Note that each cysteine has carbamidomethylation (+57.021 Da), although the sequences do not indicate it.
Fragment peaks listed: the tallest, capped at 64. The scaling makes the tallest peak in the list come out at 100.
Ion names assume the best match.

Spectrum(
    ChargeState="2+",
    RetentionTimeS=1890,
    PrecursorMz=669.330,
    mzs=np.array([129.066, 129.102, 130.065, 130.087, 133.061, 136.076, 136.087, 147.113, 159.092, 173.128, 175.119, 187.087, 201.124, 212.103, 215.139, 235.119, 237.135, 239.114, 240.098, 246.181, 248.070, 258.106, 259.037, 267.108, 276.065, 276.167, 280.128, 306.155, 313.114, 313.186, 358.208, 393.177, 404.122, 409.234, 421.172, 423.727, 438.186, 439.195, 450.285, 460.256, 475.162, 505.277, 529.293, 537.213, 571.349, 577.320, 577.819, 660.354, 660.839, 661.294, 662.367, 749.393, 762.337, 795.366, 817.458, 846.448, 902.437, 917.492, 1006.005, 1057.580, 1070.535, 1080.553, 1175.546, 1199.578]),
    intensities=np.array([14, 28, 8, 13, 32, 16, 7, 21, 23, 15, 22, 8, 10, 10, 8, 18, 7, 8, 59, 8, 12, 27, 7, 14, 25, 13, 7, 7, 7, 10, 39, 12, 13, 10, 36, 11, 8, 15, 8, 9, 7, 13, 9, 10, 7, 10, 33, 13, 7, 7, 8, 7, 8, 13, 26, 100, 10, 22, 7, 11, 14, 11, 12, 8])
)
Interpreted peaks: 175.119 -> y1, 450.285 -> y3, 662.367 -> y5, 749.393 -> y6, 846.448 -> y7, 423.727 -> y7^2+, 917.492 -> y8, 1080.553 -> y9, 258.106 -> b2, 421.172 -> b3, 240.098 -> b2-18, 393.177 -> a3, 136.076 -> Imm-Y
Match: (ac)-SQYAPSPDFKR, probability 0.99
Mods: acetylation on the N-terminus; Elemental formula: C60H88N16O19; Theoretical neutral mass: 1336.6412 Da; Protein match: Transmembrane protein 233 (TMEM233, B4DJY2); Position in protein: 2-12; Protein's organism: Homo sapiens; Precursor neutral mass: 1336.645 Da

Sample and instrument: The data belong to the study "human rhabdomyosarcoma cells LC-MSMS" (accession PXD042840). Species of origin: Homo sapiens. Recorded for this sample: run type: blank. Protease used: trypsin. Fragmentation: HCD; instrument: Q Exactive HF.